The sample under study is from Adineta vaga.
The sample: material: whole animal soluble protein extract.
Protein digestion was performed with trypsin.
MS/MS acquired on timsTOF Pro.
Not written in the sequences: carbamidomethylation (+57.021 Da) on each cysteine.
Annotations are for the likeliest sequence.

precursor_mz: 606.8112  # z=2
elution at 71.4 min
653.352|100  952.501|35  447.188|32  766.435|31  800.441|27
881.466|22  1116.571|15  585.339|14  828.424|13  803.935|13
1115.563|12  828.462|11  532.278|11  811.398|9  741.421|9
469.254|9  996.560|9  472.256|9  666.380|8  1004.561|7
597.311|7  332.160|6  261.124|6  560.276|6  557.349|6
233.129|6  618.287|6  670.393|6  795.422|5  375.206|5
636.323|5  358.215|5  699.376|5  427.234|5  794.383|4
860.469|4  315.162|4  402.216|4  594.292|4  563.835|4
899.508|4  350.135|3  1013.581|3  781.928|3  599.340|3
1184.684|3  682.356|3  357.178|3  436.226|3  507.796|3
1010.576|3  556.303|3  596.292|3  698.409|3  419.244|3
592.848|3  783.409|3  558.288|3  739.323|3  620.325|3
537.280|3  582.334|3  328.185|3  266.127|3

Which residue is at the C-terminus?
R (arginine).

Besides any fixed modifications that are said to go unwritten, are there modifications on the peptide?
No modification to report.

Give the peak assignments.
y_3 419.244 | y_4 556.303 | y_5 653.352 | y_6 766.435 | y_7 881.466 | y_8 952.501 | y_9 1115.563 | y_9 2+ 558.288 | b_2 261.124 | b_3 332.160 | b_4 447.188 | b_5 560.276 | b_7 794.383 | y_3-NH3 402.216 | y_5-NH3 636.323 | y_6-NH3 2+ 375.206 | a_2 233.129 | a_5 532.278 | int. YAD 350.135 | y_9 M+1 1116.571

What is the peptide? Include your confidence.
PYADIPHFPR
Reliability: 0.99
Also possible: -